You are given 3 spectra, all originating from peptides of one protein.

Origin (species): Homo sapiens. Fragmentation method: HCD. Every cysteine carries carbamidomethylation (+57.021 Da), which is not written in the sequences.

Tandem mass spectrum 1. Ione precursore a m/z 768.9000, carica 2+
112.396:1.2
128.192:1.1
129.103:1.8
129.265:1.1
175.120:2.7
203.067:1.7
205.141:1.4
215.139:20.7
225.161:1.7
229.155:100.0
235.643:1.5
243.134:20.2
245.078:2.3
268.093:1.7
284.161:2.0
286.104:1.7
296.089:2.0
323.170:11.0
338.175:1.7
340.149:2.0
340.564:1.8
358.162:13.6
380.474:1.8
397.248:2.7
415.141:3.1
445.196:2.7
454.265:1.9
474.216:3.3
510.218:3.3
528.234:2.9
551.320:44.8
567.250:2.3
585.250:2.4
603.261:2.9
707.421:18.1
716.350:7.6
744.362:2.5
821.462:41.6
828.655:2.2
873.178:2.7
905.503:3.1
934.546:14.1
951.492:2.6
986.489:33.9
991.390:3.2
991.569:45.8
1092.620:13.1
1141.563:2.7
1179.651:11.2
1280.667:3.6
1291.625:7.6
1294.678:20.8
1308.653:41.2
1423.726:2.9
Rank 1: IEDSTGLNRPGPAPL [90%]
Fragment assignments:
y2: 229.155
y10: 991.569
y6: 551.320
y8: 821.462
b13: 1308.653
b9: 986.489
y13: 1294.678
a2: 215.139
b2: 243.134
y7: 707.421
y9: 934.546
b3: 358.162
y11: 1092.620
y12: 1179.651
int. PGPA: 323.170
b7: 716.350
b13-NH3: 1291.625
a13: 1280.667
b6: 603.261
b5-H2O: 528.234
y14: 1423.726
y4: 397.248
b4: 445.196
b6-H2O: 585.250
int. ED: 245.078
b3-H2O: 340.149
y5: 454.265
int. DS: 203.067

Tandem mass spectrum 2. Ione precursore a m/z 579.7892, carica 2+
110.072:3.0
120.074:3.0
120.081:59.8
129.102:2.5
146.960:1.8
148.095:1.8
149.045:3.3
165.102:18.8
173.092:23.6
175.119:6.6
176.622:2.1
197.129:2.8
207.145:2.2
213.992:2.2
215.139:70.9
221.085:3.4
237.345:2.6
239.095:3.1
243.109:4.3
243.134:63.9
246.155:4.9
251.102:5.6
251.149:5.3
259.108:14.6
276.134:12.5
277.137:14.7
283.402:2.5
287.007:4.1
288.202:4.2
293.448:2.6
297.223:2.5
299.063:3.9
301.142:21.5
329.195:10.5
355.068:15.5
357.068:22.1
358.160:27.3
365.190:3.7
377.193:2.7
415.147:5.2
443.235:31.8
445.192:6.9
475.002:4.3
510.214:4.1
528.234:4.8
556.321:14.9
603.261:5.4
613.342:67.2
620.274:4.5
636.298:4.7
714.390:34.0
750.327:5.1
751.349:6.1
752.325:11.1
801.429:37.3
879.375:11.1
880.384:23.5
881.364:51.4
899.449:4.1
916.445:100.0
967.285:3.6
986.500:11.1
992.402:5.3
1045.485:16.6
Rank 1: IEDSTGLNRPG [99%]
Fragment assignments:
y9: 916.445
a2: 215.139
y6: 613.342
b2: 243.134
y8: 801.429
y7: 714.390
y4: 443.235
b3: 358.160
y2: 173.092
y10: 1045.485
y5: 556.321
b9: 986.500
y3: 329.195
b4: 445.192
b6: 603.261
b5-H2O: 528.234

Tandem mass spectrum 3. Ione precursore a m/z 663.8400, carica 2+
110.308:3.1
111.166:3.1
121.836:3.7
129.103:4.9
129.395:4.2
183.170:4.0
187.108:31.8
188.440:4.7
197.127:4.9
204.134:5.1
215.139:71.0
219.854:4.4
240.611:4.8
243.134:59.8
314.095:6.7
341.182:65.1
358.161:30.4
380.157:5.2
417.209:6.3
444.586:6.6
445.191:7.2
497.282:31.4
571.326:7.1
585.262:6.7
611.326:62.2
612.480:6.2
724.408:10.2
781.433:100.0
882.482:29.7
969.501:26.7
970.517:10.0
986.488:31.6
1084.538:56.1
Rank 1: IEDSTGLNRPGPA [90%]
Fragment assignments:
y8: 781.433
a2: 215.139
y4: 341.182
y6: 611.326
b2: 243.134
y11: 1084.538
y2: 187.108
b9: 986.488
y5: 497.282
b3: 358.161
y9: 882.482
y10: 969.501
y7: 724.408
b4: 445.191

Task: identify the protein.
Ribosome quality control complex subunit TCF25 (TCF25, Q9BQ70).

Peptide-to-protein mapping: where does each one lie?
IEDSTGLNRPG (157-167), IEDSTGLNRPGPA (157-169), IEDSTGLNRPGPAPL (157-171).

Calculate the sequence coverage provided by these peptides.
Together they cover 15 out of 676 residues (2%).